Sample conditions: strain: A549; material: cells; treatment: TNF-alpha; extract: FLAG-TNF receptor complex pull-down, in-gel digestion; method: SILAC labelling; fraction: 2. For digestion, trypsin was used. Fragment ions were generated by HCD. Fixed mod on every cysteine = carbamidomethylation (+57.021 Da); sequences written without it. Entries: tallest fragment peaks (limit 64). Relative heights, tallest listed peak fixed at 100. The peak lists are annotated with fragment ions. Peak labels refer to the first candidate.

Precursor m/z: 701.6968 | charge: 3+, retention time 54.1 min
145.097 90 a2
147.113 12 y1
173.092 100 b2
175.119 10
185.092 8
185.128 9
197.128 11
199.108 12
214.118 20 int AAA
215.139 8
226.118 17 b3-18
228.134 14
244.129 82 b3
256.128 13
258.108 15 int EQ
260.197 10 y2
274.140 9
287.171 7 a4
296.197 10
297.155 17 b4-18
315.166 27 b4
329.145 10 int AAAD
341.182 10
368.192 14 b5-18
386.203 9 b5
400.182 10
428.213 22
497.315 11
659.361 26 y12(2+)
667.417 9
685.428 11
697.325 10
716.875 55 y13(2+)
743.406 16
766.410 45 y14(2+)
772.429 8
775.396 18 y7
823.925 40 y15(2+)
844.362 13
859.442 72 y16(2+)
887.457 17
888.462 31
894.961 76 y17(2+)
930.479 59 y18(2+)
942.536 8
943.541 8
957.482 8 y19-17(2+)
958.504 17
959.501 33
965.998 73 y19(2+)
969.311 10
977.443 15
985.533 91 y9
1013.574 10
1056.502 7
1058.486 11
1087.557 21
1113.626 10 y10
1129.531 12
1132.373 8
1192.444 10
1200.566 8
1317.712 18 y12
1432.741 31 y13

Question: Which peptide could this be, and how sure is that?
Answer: TAAAAADVN[Deamidated]GFKPLSGNEQLK (0.99)

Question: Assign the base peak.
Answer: m/z 173.092 is due to b2, that is, the first 2 residues (TA), charge 1+.

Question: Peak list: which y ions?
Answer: y1, y2, y7, y9, y10, y12, y13, y14, y15, y16, y17, y18 and y19.

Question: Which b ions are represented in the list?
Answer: b2, b3, b4 and b5.

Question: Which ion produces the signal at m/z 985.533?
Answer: Identity of m/z 985.533: y9 - the last 9 residues (PLSGNEQLK), charge 1+.